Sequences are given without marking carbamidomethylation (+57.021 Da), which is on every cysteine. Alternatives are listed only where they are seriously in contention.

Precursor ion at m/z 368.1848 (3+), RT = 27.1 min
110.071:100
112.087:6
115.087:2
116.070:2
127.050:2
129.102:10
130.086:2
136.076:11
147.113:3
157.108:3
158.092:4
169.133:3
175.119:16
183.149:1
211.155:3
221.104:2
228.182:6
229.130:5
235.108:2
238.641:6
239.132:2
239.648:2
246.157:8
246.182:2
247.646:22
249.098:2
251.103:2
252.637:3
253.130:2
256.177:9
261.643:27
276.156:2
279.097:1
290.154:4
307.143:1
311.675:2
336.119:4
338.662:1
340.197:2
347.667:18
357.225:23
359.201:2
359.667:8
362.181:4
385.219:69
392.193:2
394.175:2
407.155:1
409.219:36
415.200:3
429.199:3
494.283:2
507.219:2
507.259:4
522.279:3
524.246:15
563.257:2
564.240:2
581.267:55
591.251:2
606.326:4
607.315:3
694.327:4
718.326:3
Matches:
  RVEHGDYAR (confidence 99%)
Calculated mass: 1101.5316 Da | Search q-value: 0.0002 | Measured neutral mass: 1101.533 Da | Order not fixed by the main ion series: R1-V2
Annotation: immonium H at 110.071, b3 at 385.219, y5 at 581.267, y3 at 409.219, b4^2+ at 261.643, a3 at 357.225, b6^2+ at 347.667, y1 at 175.119, y4 at 524.246, immonium Y at 136.076, b2 at 256.177, y6^2+ at 359.667, y2 at 246.157, immonium R-17 at 112.087, a2 at 228.182, y2-17 at 229.130, y1-17 at 158.092, b5^2+ at 290.154, internal-GDY at 336.119, b6 at 694.327, precursor-18^3+ at 362.181, y6 at 718.326, y1-18 at 157.108, b7^2+ at 429.199, b4 at 522.279, b4-18^2+ at 252.637, y5-17 at 564.240, y3-17 at 392.193, internal-YA at 235.108, a4 at 494.283, y5-18 at 563.257, y4-17 at 507.219, b4-17^2+ at 253.130, internal-DY-28 at 251.103, internal-DY at 279.097, b6-18^2+ at 338.662, internal-GDYA at 407.155

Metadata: Proteins were proteolysed with trypsin. Run on Orbitrap Exploris 480, fragmented with HCD.